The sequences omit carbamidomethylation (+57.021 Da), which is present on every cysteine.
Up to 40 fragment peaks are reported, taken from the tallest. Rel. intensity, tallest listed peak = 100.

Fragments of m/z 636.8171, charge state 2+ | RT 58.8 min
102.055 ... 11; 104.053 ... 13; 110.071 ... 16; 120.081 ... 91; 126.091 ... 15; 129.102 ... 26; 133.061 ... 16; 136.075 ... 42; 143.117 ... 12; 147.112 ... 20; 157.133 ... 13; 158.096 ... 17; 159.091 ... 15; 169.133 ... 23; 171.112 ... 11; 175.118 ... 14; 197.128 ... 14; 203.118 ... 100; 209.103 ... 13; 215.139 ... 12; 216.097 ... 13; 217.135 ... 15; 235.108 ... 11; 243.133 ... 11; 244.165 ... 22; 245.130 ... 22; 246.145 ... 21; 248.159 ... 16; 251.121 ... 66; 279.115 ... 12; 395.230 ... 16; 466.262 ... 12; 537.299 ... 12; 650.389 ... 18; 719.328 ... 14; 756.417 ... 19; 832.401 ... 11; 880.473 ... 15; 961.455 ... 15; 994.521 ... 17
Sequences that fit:
1. FMNTELAAFTK (0.99)
Modified residues: none | Molecular formula: C58H89N13O17S | Intensity explained: 40% | Protein: Protein S100-A11 (S100A11, P31949) | Location: 42-52 | Observed mass: 1271.620 Da
Labelled peaks:
120.081 imm(F)
251.121 a2
129.102 y1-H2O
147.112 y1
650.389 y6
994.521 y9
248.159 y2
395.230 y3
880.473 y8
104.053 imm(M)
537.299 y5
466.262 y4
279.115 b2
102.055 imm(E)

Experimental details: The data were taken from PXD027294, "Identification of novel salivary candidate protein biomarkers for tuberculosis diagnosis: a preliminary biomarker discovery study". The material is from Homo sapiens. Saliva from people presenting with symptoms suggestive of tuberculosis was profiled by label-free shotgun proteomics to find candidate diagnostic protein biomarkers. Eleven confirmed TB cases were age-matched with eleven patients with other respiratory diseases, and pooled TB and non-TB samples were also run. Sample details: material: saliva. The digestion used trypsin. Mass spectrometer Q Exactive, fragmentation HCD.